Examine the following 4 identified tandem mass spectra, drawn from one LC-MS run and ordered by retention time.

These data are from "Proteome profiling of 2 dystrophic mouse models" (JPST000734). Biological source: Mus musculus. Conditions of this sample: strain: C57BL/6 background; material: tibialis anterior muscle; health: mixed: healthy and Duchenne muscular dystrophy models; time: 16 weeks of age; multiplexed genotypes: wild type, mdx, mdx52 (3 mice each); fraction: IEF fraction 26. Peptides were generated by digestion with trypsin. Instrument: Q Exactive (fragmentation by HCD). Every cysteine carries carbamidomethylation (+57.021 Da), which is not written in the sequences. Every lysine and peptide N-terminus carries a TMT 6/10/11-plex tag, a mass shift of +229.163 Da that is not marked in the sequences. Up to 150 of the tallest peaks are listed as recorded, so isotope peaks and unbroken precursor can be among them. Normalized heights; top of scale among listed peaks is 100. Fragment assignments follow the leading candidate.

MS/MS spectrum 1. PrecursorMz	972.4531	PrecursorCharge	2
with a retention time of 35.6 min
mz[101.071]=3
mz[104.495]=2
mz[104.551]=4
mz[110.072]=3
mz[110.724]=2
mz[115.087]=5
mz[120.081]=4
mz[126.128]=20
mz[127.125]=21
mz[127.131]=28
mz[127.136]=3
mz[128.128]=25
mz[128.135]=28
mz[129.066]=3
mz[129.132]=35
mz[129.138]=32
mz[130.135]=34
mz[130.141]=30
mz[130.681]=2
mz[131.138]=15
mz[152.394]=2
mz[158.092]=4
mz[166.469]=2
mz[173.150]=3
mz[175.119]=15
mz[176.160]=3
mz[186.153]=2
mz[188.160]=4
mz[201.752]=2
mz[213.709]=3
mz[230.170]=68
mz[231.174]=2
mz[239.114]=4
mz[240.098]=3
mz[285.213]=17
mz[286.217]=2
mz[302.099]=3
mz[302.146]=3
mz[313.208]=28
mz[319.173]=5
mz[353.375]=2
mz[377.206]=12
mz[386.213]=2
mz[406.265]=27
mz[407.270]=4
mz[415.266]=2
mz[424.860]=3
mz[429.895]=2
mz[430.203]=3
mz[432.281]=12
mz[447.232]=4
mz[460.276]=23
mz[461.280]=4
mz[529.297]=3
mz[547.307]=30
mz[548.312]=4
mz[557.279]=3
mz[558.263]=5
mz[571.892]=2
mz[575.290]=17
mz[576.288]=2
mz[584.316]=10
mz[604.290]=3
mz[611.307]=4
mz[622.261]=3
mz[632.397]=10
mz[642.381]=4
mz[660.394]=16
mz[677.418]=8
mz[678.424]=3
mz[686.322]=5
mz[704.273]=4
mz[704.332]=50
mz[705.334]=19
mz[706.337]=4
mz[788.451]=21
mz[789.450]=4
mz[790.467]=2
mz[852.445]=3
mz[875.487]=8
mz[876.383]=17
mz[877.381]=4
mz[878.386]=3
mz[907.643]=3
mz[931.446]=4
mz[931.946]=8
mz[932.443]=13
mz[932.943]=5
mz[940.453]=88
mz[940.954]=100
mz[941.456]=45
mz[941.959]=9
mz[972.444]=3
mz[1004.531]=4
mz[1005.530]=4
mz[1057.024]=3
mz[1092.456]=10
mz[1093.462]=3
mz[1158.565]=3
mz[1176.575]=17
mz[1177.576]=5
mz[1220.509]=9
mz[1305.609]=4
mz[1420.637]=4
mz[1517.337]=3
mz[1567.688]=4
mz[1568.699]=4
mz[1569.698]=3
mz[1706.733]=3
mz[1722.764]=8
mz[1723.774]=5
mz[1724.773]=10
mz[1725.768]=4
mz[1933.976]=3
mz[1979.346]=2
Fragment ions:
Q immonium: 101.071
F immonium: 120.081
reporter ion: 126.128
reporter ion: 127.125
reporter ion: 127.131
reporter ion: 127.136
reporter ion: 128.128
reporter ion: 128.135
reporter ion: 129.132
reporter ion: 129.138
reporter ion: 130.135
reporter ion: 130.141
reporter ion: 131.138
y1-NH3: 158.092
y1: 175.119
whole tag: 230.170
whole tag isotope: 231.174
EGD internal: 302.099
y3-NH3: 302.146
y3: 319.173
b1: 377.206
y4-NH3: 430.203
y4: 447.232
b2-CH4SO: 460.276
b2-CH4SO isotope: 461.280
b3-CH4SO: 547.307
b3-CH4SO isotope: 548.312
y5-H2O: 557.279
y5-NH3: 558.263
y5: 575.290
y5 isotope: 576.288
b3: 611.307
b4-CH4SO: 660.394
y6-H2O: 686.322
y6: 704.332
y6 isotope: 705.334
y6 2nd isotope: 706.337
b5-CH4SO: 788.451
b5-CH4SO isotope: 789.450
b5: 852.445
b6-CH4SO: 875.487
y8: 876.383
y8 isotope: 877.381
y8 2nd isotope: 878.386
prec-CH4SO++: 940.453
prec-CH4SO++ isotope: 940.954
prec-CH4SO++ 2nd isotope: 941.456
prec-CH4SO++ 3rd isotope: 941.959
b7-CH4SO: 1004.531
b7-CH4SO isotope: 1005.530
y10: 1092.456
y10 isotope: 1093.462
b9-CH4SO: 1176.575
b9-CH4SO isotope: 1177.576
y11: 1220.509
b10-CH4SO: 1305.609
y13: 1420.637
y14: 1567.688
y14 isotope: 1568.699
y14 2nd isotope: 1569.698
Sequence: M[Oxidation]FSLQSEGDEQQGSR (almost certain, 99%)
Matched intensity: 77%

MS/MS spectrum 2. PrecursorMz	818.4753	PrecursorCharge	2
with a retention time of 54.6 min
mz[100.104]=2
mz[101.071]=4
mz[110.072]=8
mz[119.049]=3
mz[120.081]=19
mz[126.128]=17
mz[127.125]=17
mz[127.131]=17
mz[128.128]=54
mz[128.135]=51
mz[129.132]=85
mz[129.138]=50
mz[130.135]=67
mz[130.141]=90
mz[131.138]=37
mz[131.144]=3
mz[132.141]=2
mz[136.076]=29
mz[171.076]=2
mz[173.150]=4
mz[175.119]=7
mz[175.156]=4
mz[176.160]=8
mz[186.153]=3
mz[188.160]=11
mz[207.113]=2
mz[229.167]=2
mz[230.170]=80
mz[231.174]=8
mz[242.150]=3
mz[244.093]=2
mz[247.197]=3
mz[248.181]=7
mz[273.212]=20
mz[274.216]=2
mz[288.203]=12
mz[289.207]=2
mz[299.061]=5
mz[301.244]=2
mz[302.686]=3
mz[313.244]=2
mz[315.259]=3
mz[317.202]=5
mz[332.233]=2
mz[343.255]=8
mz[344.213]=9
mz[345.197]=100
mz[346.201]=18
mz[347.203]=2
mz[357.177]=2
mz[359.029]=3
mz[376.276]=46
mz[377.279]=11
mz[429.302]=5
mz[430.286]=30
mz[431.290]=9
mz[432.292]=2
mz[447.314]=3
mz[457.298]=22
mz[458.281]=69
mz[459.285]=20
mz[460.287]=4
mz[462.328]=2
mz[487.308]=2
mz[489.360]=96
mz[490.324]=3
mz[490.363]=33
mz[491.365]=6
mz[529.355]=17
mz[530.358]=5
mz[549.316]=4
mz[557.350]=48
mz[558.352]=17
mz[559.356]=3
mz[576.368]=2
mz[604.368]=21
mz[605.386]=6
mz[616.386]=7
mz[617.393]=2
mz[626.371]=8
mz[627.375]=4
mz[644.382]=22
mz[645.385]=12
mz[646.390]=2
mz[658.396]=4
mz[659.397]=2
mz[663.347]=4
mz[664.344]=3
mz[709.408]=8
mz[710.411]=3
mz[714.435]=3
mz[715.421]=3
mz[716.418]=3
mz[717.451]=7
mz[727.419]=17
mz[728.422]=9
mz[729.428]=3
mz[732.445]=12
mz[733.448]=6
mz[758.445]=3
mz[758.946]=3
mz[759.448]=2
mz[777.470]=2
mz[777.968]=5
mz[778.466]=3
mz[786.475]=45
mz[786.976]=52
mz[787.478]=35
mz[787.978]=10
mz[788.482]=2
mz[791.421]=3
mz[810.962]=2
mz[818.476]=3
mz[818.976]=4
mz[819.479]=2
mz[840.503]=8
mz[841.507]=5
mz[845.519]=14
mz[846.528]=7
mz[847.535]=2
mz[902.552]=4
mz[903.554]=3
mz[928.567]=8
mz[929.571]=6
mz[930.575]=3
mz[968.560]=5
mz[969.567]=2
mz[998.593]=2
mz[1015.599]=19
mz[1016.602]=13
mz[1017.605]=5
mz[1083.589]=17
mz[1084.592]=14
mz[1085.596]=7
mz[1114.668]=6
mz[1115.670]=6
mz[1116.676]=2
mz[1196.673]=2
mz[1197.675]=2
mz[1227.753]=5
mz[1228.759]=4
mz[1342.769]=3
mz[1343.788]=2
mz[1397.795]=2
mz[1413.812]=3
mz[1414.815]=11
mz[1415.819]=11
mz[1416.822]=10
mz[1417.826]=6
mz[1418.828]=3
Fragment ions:
Q immonium: 101.071
reporter ion: 126.128
reporter ion: 127.125
reporter ion: 127.131
reporter ion: 128.128
reporter ion: 128.135
reporter ion: 129.132
reporter ion: 129.138
reporter ion: 130.135
reporter ion: 130.141
reporter ion: 131.138
reporter ion: 131.144
reporter ion isotope: 132.141
whole tag: 230.170
whole tag isotope: 231.174
IQ internal: 242.150
QD internal: 244.093
a1: 317.202
b1: 345.197
b1 isotope: 346.201
b1 2nd isotope: 347.203
IQD internal: 357.177
y1: 376.276
y1 isotope: 377.279
a2: 430.286
a2 isotope: 431.290
a2 2nd isotope: 432.292
b2: 458.281
b2 isotope: 459.285
b2 2nd isotope: 460.287
y2: 489.360
y2 isotope: 490.363
y2 2nd isotope: 491.365
a3: 529.355
a3 isotope: 530.358
b3: 557.350
b3 isotope: 558.352
b3 2nd isotope: 559.356
a4: 616.386
a4 isotope: 617.393
b4-H2O: 626.371
b4-H2O isotope: 627.375
b4: 644.382
b4 isotope: 645.385
b4 2nd isotope: 646.390
y4-H2O: 714.435
y4-NH3: 715.421
y4-NH3 isotope: 716.418
b5-CH4SO: 727.419
b5-CH4SO isotope: 728.422
b5-CH4SO 2nd isotope: 729.428
y4: 732.445
y4 isotope: 733.448
prec-CH4SO++: 786.475
prec-CH4SO++ isotope: 786.976
prec-CH4SO++ 2nd isotope: 787.478
prec-CH4SO++ 3rd isotope: 787.978
b5: 791.421
prec++: 818.476
prec++ isotope: 818.976
prec++ 2nd isotope: 819.479
b6-CH4SO: 840.503
b6-CH4SO isotope: 841.507
y6-CH4SO: 928.567
y6-CH4SO isotope: 929.571
y6-CH4SO 2nd isotope: 930.575
b7-CH4SO: 968.560
b7-CH4SO isotope: 969.567
y7-CH4SO: 1015.599
y7-CH4SO isotope: 1016.602
y7-CH4SO 2nd isotope: 1017.605
b8-CH4SO: 1083.589
b8-CH4SO isotope: 1084.592
b8-CH4SO 2nd isotope: 1085.596
y8-CH4SO: 1114.668
y8-CH4SO isotope: 1115.670
y8-CH4SO 2nd isotope: 1116.676
b9-CH4SO: 1196.673
b9-CH4SO isotope: 1197.675
y9-CH4SO: 1227.753
y9-CH4SO isotope: 1228.759
Sequence: DLVSM[Oxidation]IQDLK (almost certain, 99%)
Matched intensity: 79%

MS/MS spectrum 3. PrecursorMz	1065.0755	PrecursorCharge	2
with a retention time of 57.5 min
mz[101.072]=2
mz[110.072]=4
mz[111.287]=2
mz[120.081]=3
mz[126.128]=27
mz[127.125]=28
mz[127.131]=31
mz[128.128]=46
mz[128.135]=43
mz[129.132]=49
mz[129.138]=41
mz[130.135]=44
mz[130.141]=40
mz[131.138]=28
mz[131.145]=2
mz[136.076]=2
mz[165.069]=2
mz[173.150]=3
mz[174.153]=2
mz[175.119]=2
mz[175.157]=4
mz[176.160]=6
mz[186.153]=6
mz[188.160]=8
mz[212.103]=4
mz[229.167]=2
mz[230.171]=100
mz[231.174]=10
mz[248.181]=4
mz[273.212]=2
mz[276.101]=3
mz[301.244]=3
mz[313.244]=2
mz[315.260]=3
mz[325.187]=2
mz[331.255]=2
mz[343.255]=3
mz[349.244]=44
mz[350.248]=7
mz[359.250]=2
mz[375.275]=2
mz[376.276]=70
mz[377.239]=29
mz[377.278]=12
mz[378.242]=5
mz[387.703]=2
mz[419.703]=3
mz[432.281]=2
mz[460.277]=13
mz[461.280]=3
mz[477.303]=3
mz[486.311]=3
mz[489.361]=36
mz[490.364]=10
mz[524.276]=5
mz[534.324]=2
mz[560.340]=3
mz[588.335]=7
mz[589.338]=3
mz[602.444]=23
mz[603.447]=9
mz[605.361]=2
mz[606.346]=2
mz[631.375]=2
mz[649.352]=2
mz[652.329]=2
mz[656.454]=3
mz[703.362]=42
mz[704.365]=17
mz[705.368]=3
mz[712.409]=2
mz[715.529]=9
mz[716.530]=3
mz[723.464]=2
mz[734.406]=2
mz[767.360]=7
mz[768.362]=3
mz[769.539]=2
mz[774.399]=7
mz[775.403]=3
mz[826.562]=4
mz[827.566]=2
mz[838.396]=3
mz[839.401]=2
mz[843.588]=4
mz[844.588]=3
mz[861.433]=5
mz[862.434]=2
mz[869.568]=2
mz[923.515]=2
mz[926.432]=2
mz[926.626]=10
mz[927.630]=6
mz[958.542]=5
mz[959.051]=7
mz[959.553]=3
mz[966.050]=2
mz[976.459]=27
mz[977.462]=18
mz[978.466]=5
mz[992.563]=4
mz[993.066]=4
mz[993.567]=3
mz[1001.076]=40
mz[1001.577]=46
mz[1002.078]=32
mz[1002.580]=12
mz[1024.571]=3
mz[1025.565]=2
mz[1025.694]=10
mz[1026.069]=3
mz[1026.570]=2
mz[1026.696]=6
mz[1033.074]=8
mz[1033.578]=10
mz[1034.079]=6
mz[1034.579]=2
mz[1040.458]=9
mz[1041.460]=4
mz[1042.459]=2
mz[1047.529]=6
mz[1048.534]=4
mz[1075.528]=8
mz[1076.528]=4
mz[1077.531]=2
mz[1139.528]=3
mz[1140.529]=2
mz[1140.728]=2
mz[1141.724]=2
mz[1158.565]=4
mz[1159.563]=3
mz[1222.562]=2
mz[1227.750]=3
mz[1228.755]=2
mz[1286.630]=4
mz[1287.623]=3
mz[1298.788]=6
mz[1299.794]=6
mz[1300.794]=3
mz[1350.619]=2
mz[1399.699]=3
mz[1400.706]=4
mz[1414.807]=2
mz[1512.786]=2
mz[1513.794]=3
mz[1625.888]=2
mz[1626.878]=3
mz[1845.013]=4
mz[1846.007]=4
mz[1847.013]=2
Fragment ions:
Q immonium: 101.072
F immonium: 120.081
reporter ion: 126.128
reporter ion: 127.125
reporter ion: 127.131
reporter ion: 128.128
reporter ion: 128.135
reporter ion: 129.132
reporter ion: 129.138
reporter ion: 130.135
reporter ion: 130.141
reporter ion: 131.138
reporter ion: 131.145
whole tag: 230.171
whole tag isotope: 231.174
a1: 349.244
a1 isotope: 350.248
y1-NH3: 359.250
y1: 376.276
b1: 377.239
y1 isotope: 377.278
b1 isotope: 378.242
b2-CH4SO: 460.277
b2-CH4SO isotope: 461.280
y2: 489.361
y2 isotope: 490.364
b2: 524.276
b3-CH4SO: 588.335
b3-CH4SO isotope: 589.338
y3: 602.444
y3 isotope: 603.447
b3: 652.329
b4-CH4SO: 703.362
b4-CH4SO isotope: 704.365
b4-CH4SO 2nd isotope: 705.368
y4: 715.529
y4 isotope: 716.530
b4: 767.360
b4 isotope: 768.362
b5-CH4SO: 774.399
b5-CH4SO isotope: 775.403
y5-NH3: 826.562
y5-NH3 isotope: 827.566
b5: 838.396
b5 isotope: 839.401
y5: 843.588
y5 isotope: 844.588
b6-CH4SO: 861.433
b6-CH4SO isotope: 862.434
y6-CH4SO: 926.626
y6-CH4SO isotope: 927.630
b7-CH4SO: 976.459
b7-CH4SO isotope: 977.462
b7-CH4SO 2nd isotope: 978.466
y7-CH4SO: 1025.694
y7-CH4SO isotope: 1026.696
prec-CH4SO++: 1033.074
prec-CH4SO++ isotope: 1033.578
prec-CH4SO++ 2nd isotope: 1034.079
prec-CH4SO++ 3rd isotope: 1034.579
b7: 1040.458
b7 isotope: 1041.460
b7 2nd isotope: 1042.459
b8-CH4SO: 1075.528
b8-CH4SO isotope: 1076.528
b8-CH4SO 2nd isotope: 1077.531
b8: 1139.528
b8 isotope: 1140.529
y8-CH4SO: 1140.728
y8-CH4SO isotope: 1141.724
b9-CH4SO: 1222.562
y9-CH4SO: 1227.750
y9-CH4SO isotope: 1228.755
y10-CH4SO: 1298.788
y10-CH4SO isotope: 1299.794
y10-CH4SO 2nd isotope: 1300.794
b10-CH4SO: 1350.619
Sequence: FM[Oxidation]QDASDVM[Oxidation]QLLLK (almost certain, 99%)
Matched intensity: 76%

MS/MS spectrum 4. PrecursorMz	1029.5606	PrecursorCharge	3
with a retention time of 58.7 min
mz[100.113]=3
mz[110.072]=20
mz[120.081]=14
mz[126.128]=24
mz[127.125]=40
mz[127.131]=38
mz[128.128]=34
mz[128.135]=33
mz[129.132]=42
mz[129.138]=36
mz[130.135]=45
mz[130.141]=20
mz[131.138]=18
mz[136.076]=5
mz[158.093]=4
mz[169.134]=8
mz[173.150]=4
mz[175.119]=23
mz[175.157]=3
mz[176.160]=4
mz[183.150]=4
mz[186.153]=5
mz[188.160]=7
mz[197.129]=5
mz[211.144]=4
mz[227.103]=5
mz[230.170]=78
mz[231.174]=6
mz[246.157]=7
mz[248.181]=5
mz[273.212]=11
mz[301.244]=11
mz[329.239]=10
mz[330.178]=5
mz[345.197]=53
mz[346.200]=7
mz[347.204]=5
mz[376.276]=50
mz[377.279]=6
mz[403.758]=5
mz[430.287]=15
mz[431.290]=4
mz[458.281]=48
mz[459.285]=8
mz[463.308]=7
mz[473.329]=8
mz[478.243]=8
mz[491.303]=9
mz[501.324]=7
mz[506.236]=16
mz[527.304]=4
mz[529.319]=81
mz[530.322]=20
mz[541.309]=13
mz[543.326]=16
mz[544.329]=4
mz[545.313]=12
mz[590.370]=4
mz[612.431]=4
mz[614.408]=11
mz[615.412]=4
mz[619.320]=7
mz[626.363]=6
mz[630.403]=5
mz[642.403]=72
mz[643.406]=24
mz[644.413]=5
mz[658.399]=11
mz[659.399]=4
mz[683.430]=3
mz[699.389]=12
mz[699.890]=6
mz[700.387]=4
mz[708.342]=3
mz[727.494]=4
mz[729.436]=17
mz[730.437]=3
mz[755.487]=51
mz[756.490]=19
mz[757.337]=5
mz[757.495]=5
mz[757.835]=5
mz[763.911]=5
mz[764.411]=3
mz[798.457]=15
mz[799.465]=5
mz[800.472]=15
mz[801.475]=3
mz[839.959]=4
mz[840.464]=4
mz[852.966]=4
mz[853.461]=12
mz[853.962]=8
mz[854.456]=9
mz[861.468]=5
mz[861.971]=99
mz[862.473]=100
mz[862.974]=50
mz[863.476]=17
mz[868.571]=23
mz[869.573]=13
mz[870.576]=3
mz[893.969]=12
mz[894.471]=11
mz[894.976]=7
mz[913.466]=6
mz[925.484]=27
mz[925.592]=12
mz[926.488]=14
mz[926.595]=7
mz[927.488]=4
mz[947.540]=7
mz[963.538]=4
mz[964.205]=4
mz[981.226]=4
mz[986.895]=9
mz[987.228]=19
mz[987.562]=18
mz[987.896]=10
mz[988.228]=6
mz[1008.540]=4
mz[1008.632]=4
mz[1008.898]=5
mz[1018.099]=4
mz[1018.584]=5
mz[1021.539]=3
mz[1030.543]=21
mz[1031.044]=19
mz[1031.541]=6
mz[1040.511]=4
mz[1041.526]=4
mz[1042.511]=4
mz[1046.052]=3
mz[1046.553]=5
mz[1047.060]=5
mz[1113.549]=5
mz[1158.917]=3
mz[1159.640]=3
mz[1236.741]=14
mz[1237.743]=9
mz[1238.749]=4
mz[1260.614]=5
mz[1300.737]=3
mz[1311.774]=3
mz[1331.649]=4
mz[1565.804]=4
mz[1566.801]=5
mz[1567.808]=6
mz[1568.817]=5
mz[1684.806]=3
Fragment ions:
reporter ion: 126.128
reporter ion: 127.125
reporter ion: 127.131
reporter ion: 128.128
reporter ion: 128.135
reporter ion: 129.132
reporter ion: 129.138
reporter ion: 130.135
reporter ion: 130.141
reporter ion: 131.138
y1-NH3: 158.093
y1: 175.119
whole tag: 230.170
whole tag isotope: 231.174
y2: 246.157
y3-NH3: 330.178
b1: 345.197
b1 isotope: 346.200
a2: 430.287
a2 isotope: 431.290
b2: 458.281
b2 isotope: 459.285
a3: 501.324
b3: 529.319
b3 isotope: 530.322
y5: 543.326
KDA internal: 544.329
a4: 614.408
a4 isotope: 615.412
y6-CH4SO: 626.363
b4: 642.403
b4 isotope: 643.406
b4 2nd isotope: 644.413
PVEK internal: 683.430
a5: 727.494
b5: 755.487
b5 isotope: 756.490
b5 2nd isotope: 757.495
PVEKD internal: 798.457
PVEKD internal isotope: 799.465
y21+++: 853.461
y14-CH4SO++: 861.971
y14-CH4SO++ isotope: 862.473
y14-CH4SO++ 2nd isotope: 862.974
y14-CH4SO++ 3rd isotope: 863.476
b6: 868.571
b6 isotope: 869.573
b6 2nd isotope: 870.576
y14++: 893.969
y14++ isotope: 894.471
y14++ 2nd isotope: 894.976
y9-CH4SO: 925.484
b7: 925.592
y9-CH4SO isotope: 926.488
b7 isotope: 926.595
y9-CH4SO 2nd isotope: 927.488
b8-CH4SO: 1008.632
y10-CH4SO: 1040.511
b10-CH4SO: 1236.741
b10-CH4SO isotope: 1237.743
b10-CH4SO 2nd isotope: 1238.749
b10: 1300.737
Sequence: DLAILLGM[Oxidation]LDPVEKDANNM[Oxidation]PVTAR (almost certain, 99%)
Matched intensity: 68%